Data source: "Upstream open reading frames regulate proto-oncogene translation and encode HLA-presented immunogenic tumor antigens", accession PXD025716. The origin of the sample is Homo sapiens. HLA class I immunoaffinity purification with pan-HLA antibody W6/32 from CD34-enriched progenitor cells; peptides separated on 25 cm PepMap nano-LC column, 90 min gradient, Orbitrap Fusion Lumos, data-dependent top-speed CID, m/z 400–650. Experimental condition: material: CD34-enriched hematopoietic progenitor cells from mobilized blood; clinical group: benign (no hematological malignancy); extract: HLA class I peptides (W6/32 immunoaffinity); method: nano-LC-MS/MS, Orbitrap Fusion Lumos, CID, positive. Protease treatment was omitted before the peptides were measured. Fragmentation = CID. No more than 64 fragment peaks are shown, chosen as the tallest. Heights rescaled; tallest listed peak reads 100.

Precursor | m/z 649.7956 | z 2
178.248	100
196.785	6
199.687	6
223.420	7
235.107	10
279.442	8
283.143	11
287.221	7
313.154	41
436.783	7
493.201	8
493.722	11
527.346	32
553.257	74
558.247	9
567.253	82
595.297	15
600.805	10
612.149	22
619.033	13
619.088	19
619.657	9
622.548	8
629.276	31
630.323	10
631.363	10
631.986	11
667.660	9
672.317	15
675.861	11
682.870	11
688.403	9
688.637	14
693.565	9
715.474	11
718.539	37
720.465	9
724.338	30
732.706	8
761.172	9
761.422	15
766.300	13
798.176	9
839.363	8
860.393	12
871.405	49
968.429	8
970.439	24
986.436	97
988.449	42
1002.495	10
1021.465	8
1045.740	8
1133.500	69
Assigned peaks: [(283.143, "a2"), (313.154, "y2"), (493.722, "b7²⁺"), (558.247, "b8-H2O²⁺"), (567.253, "b8²⁺"), (595.297, "b4"), (724.338, "b5"), (860.393, "y6"), (871.405, "b6"), (968.429, "b7-H2O"), (970.439, "y7-H2O"), (986.436, "b7"), (988.449, "y7"), (1133.500, "b8")]
Assignment: FYQREFDFF
Certainty: confident, 99%
Modifications: none
Formula: C65H79N13O16
Monoisotopic mass: 1297.5768 Da
Error: -0.1 ppm
Matched intensity: 44%
Bond coverage: 7 of 8
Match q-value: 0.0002